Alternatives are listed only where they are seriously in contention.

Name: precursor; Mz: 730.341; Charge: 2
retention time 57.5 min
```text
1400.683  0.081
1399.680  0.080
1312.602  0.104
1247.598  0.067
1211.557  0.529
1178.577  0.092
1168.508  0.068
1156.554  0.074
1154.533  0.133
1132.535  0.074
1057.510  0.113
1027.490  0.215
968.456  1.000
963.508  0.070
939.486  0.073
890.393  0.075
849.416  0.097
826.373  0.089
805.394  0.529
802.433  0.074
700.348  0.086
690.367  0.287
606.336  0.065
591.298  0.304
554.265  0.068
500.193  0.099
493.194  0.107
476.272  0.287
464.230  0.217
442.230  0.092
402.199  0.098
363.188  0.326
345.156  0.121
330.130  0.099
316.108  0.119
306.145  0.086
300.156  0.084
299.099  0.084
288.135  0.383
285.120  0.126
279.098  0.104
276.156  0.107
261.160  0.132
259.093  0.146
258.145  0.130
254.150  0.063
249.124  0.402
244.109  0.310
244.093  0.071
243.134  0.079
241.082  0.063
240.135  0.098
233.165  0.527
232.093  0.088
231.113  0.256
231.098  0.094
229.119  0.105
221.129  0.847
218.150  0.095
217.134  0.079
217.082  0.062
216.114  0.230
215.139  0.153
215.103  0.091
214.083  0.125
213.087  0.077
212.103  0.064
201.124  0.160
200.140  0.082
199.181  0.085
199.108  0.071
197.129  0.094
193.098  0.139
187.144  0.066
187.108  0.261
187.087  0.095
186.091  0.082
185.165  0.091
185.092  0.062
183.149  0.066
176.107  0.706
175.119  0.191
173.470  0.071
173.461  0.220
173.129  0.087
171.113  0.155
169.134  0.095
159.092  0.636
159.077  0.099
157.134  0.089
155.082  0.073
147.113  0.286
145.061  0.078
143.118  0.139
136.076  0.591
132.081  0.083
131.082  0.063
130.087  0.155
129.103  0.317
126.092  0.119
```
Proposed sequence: FTGWYDVDLSEK
Est. probability: 99%
Mods: none; Formula: C68H94N14O22; Intensity explained: 57%; Bonds covered: 11 of 11; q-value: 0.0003; Measured neutral mass: 1458.667 Da; Order not shown by the fragments: none
Peaks accounted for:
147.113: y1
276.156: y2
363.188: y3
476.272: y4
591.298: y5
690.367: y6
805.394: y7
968.456: y8
1154.533: y9
1211.557: y10
1312.602: y11
249.124: b2
306.145: b3
129.103: y1-H2O
130.087: y1-NH3
258.145: y2-H2O
231.113: b2-H2O
288.135: b3-H2O
221.129: a2
131.082: TG-CO internal
159.077: TG internal
173.129: LS-CO internal
187.108: DV-CO internal
201.124: LS internal
215.103: DV internal
216.114: GW-CO internal
217.082: SE internal
229.119: DL internal
244.109: GW internal
279.098: YD internal
330.130: DVD internal
345.156: TGW internal
493.194: YDVD internal
136.076: Y immonium
159.092: W immonium

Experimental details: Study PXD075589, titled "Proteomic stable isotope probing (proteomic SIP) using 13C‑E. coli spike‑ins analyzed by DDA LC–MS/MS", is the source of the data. Experimental condition: organism: mouse gut microbiome with Escherichia coli spike-in; material: feces peptides spiked with E. coli peptides; treatment: 13C-labeled E. coli peptide spike-in; dose: 2 atom% 13C. Proteins were cut into peptides with trypsin. Setup: Orbitrap Fusion, HCD.